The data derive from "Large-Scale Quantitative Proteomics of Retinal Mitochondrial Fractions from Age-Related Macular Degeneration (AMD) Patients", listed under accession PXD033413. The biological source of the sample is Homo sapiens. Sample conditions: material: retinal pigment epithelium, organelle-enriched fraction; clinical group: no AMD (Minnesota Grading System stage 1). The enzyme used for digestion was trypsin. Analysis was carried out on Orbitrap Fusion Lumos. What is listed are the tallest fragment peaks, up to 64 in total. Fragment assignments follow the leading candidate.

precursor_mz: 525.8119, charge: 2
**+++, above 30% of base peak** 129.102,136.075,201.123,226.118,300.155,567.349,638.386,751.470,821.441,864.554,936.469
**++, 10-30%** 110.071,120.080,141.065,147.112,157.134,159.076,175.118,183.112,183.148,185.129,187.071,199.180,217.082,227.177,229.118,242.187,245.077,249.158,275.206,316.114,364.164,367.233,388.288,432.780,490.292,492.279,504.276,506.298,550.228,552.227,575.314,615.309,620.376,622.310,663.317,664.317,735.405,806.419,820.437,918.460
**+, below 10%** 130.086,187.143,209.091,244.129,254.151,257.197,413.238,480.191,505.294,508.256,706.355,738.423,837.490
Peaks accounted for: none
Likeliest peptide: unknown
Observed mass: 1049.609 Da